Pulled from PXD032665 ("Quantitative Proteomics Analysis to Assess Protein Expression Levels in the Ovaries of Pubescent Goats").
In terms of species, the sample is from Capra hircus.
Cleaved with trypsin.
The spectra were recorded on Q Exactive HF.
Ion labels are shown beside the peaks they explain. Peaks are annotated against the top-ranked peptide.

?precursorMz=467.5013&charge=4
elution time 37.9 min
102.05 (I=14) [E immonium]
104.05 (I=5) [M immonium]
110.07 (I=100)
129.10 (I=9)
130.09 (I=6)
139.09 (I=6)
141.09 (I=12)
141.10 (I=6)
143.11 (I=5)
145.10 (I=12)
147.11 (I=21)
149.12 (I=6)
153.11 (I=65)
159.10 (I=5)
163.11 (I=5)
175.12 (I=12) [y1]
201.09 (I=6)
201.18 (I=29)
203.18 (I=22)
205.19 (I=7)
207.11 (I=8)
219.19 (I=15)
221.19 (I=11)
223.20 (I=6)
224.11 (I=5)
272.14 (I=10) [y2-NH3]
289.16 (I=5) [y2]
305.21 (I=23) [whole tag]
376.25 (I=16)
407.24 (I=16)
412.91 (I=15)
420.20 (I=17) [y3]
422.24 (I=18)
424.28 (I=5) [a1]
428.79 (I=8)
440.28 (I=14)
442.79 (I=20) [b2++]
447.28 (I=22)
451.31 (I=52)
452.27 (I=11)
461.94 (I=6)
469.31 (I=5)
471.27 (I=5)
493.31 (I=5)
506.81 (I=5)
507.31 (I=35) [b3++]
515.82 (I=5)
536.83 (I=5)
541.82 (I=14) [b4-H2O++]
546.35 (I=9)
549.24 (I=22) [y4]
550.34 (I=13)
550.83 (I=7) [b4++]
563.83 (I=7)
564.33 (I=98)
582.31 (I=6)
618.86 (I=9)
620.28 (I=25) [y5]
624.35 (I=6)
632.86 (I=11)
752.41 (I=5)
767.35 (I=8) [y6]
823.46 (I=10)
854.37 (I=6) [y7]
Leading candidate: [+304.2054]-FK[+304.2054]ESFAEMNR
Assignment confidence: firm
Elemental formula: C69[13C]14H131N21[15N]2O23S
Calculated mass: 1865.9919 Da
Error: -8.5 ppm
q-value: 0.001
Order not fixed by the main ion series: F1-K2